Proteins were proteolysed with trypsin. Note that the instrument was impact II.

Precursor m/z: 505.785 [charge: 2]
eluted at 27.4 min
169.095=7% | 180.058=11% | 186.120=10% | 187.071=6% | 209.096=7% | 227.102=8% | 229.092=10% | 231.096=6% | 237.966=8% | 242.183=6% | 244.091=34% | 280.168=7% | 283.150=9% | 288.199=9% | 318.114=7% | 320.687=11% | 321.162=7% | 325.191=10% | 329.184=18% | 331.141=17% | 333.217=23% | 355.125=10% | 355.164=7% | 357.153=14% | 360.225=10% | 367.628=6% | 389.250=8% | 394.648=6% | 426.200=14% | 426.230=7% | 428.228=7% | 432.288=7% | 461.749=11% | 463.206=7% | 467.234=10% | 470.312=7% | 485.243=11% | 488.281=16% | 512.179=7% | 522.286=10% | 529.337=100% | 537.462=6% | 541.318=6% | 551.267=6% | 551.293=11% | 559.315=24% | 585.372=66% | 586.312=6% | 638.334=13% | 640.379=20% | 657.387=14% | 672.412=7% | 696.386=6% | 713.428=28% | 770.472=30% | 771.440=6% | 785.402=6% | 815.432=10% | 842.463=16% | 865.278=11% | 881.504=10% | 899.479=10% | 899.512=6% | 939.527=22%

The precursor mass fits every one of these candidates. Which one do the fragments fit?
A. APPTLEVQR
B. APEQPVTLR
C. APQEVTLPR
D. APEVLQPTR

B, sequence APEQPVTLR. The number of matched b and y ions is 3 for A, 8 for B, 5 for C and 4 for D.

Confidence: near certain
Explained peaks: 169.095 = b2; 288.199 = y2; 389.250 = y3; 426.200 = b4; 461.749 = y8-NH3²⁺; 470.312 = y4-H2O; 585.372 = y5; 713.428 = y6; 842.463 = y7; 939.527 = y8